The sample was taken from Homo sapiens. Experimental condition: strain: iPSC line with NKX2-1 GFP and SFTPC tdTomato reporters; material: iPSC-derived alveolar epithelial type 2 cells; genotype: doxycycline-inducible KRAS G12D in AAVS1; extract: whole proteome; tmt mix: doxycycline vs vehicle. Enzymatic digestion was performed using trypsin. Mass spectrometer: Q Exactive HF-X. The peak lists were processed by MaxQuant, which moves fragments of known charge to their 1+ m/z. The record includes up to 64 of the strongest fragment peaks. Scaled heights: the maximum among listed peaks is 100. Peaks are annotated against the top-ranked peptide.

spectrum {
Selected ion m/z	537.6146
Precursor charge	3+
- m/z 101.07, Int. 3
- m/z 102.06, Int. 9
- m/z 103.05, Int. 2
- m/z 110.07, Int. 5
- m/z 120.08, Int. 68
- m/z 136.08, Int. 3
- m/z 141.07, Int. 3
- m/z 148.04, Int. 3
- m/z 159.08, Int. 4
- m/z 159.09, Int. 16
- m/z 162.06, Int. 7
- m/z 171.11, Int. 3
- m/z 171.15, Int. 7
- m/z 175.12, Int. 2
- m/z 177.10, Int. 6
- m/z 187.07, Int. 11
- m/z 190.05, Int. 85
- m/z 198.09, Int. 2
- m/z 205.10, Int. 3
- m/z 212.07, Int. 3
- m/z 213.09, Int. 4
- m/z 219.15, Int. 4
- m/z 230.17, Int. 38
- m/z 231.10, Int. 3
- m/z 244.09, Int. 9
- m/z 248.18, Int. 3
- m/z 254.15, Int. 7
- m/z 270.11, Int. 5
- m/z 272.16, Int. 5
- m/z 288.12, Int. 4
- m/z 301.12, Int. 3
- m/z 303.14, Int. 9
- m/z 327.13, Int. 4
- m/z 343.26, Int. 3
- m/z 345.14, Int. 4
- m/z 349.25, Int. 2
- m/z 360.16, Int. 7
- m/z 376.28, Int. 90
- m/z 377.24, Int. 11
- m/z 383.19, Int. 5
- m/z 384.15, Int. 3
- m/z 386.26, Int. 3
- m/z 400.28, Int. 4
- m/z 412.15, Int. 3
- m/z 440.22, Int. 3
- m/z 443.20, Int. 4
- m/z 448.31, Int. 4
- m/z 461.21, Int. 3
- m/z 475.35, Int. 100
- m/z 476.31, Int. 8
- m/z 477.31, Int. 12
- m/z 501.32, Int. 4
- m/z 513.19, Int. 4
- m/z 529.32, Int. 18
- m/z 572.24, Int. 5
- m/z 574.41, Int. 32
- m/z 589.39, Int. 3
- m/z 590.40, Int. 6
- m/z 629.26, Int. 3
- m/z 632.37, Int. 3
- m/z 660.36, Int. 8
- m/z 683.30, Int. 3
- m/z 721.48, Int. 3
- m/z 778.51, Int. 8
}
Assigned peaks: 102.06 = imm(E); 120.08 = imm(F); 141.07 = int(GT-H2O); 159.08 = int(GT); 162.06 = a_1; 171.11 = int(LG); 177.10 = int(GF-CO); 187.07 = int(EG); 190.05 = b_1; 205.10 = int(GF); 213.09 = int(TE-H2O); 230.17 = tag ion; 231.10 = int(TE); 244.09 = int(EGG); 254.15 = int(LGT-H2O); 270.11 = int(GTE-H2O); 272.16 = int(LGT); 288.12 = int(GTE); 301.12 = int(GGEG); 303.14 = b_2; 345.14 = int(GTEG); 360.16 = b_3; 376.28 = y_1; 443.20 = b_4-H2O; 461.21 = b_4; 475.35 = y_2; 572.24 = b_5-H2O; 574.41 = y_3; 629.26 = b_6-H2O; 721.48 = y_4; 778.51 = y_5
Proposed peptide: [Acetyl]-M[Oxidation]LGTEGGEGFVVK[TMT6plex] [secure, 99%]
Monoisotopic mass: 1609.8224 Da
Precursor mass error: -0.3 ppm
Bonds covered: 9 of 12
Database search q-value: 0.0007
From protein: Heterogeneous nuclear ribonucleoprotein H (HNRNPH1, P31943)
Location: 2-14
Measured neutral mass: 1609.822 Da
Residues whose order the peaks leave open: E5-E8